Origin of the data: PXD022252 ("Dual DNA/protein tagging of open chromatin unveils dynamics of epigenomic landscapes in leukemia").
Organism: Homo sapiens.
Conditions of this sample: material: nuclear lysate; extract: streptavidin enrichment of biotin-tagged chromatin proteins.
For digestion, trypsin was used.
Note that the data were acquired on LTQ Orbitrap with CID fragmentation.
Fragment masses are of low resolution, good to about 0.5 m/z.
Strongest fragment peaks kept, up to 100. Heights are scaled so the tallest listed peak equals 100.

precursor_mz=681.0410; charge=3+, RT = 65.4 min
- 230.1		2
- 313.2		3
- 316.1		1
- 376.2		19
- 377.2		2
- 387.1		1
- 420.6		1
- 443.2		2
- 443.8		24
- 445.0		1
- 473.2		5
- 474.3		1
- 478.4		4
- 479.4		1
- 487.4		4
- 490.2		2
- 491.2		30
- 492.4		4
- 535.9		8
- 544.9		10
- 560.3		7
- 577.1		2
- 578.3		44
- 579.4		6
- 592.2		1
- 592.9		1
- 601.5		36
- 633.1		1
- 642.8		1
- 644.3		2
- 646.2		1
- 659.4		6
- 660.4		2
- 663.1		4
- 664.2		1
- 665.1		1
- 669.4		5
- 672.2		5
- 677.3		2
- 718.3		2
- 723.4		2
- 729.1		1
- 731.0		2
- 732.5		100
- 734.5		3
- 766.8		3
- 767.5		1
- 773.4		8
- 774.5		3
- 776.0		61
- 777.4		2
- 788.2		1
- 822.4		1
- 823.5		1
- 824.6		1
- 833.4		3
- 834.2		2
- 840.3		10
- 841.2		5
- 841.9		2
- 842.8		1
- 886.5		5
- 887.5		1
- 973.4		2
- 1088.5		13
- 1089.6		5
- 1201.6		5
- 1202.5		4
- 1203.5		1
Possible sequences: {"[+229.1629]-AETLELSDLYVSDK[+229.1629]": "99%"}
Intensity explained: 87%
Backbone bonds with an ion: 10 of 13
Taxon: Homo sapiens
Order taken from the database: A1-L4
What each peak is: y_1 376.2 | y_1 M+1 377.2 | b_6++ 443.8 | y_2-H2O 473.2 | y_2-H2O M+1 474.3 | b_7-H2O++ 478.4 | b_7++ 487.4 | y_2 491.2 | y_2 M+1 492.4 | b_8-H2O++ 535.9 | b_8++ 544.9 | y_3-H2O 560.3 | y_3 578.3 | y_3 M+1 579.4 | b_9++ 601.5 | b_4 644.3 | y_4-H2O 659.4 | y_4 677.3 | b_11++ 732.5 | b_12-H2O++ 766.8 | b_5 773.4 | b_5 M+1 774.5 | b_12++ 776.0 | b_13++ 833.4 | y_5 840.3 | y_5 M+1 841.2 | b_6 886.5 | b_6 M+1 887.5 | b_8 1088.5 | b_8 M+1 1089.6 | b_9 1201.6 | b_9 M+1 1202.5